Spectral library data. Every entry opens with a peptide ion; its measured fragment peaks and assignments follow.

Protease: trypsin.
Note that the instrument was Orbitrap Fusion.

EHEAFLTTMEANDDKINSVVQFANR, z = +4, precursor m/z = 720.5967
> mz[635.325]=100 = y(5)
> mz[734.394]=86 = y(6)
> mz[507.269]=83 = y(4)
> mz[129.102]=66
> mz[711.844]=54
> mz[1034.532]=46 = y(9)
> mz[910.448]=43 = y(16)++
> mz[727.339]=42 = b(6)
> mz[1147.606]=40 = y(10)
> mz[614.256]=36 = b(5)
> mz[492.741]=34
> mz[147.113]=34
> mz[447.211]=34
> mz[1956.517]=33
> mz[698.832]=32
> mz[120.080]=32 = Imm-F
> mz[136.075]=30
> mz[1521.117]=29
> mz[857.409]=28
> mz[920.499]=27 = y(8)
> mz[741.358]=27
> mz[682.715]=27
> mz[261.145]=27
> mz[810.374]=26 = b(7)-H2O
> mz[217.179]=26
> mz[716.777]=26
> mz[697.186]=26
> mz[209.015]=26
> mz[828.395]=25 = b(7)
> mz[759.796]=25
> mz[360.197]=25 = y(3)
> mz[228.133]=24 = int. IN
> mz[286.120]=24
> mz[520.173]=23
> mz[175.119]=23 = y(1)
> mz[537.917]=23
> mz[835.037]=23
> mz[176.629]=23
> mz[810.904]=22
> mz[596.245]=22 = b(5)-H2O
Estimated confidence: 99%

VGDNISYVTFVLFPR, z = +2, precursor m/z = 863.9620
> mz[1228.672]=100 = y(10)
> mz[879.508]=46 = y(7)
> mz[978.577]=44 = y(8)
> mz[1141.640]=37 = y(9)
> mz[454.229]=23
> mz[386.167]=18 = b(4)
> mz[272.171]=16 = y(2)
> mz[778.461]=15 = y(6)
> mz[471.256]=15 = a(5)
> mz[419.240]=14 = y(3)
> mz[532.323]=13 = y(4)
> mz[287.098]=11 = int. GDN
> mz[631.393]=11 = y(5)
> mz[341.146]=11
> mz[499.251]=11 = b(5)
> mz[400.182]=8 = int. GDNI
> mz[1341.756]=8 = y(11)
> mz[372.187]=8
> mz[230.077]=7 = int. DN
> mz[482.224]=6 = b(5)-NH3
> mz[200.139]=6 = int. NI-CO
> mz[272.124]=6 = b(3)
> mz[369.140]=5 = b(4)-NH3
> mz[255.146]=5 = y(2)-NH3
> mz[175.119]=4 = y(1)
> mz[569.256]=4 = b(6)-NH3
> mz[355.160]=4
> mz[1210.659]=4 = y(10)-H2O
> mz[358.173]=4 = a(4)
> mz[228.134]=4 = int. NI
> mz[714.311]=4
> mz[169.097]=3
> mz[731.336]=3 = b(7)-H2O
> mz[749.346]=3 = b(7)
> mz[551.246]=3
> mz[1238.656]=3
> mz[201.123]=3 = int. IS
> mz[129.102]=3 = a(2)
> mz[157.097]=3 = b(2)
> mz[337.150]=2
Estimated confidence: 99%

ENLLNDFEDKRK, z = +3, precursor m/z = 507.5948
> mz[526.262]=100 = y(8)++
> mz[582.803]=86 = y(9)++
> mz[411.726]=43 = y(6)++
> mz[431.309]=39 = y(3)
> mz[294.144]=36
> mz[517.748]=31 = y(8)-NH3++
> mz[120.081]=30 = Imm-F
> mz[822.446]=28 = y(6)
> mz[226.082]=27 = b(2)-H2O
> mz[469.240]=27 = y(7)++
> mz[675.380]=25 = y(5)
> mz[407.230]=23
> mz[546.336]=22 = y(4)
> mz[413.859]=20
> mz[129.102]=20 = y(1)-H2O
> mz[199.180]=20
> mz[311.172]=20
> mz[391.130]=19
> mz[484.218]=19
> mz[244.093]=18 = b(2)
> mz[517.256]=18 = y(8)-H2O++
> mz[339.167]=17 = b(3)-H2O
> mz[175.119]=17
> mz[574.292]=17 = y(9)-NH3++
> mz[639.345]=17 = y(10)++
> mz[549.313]=16
> mz[937.473]=16 = y(7)
> mz[230.077]=15 = int. ND
> mz[187.144]=15
> mz[303.213]=14 = y(2)
> mz[1051.519]=14 = y(8)
> mz[136.075]=13
> mz[207.112]=13
> mz[337.883]=12
> mz[460.730]=12 = y(7)-NH3++
> mz[460.235]=11 = y(7)-H2O++
> mz[499.334]=11
> mz[181.060]=11
> mz[573.798]=11 = y(9)-H2O++
> mz[420.992]=10
Estimated confidence: 99%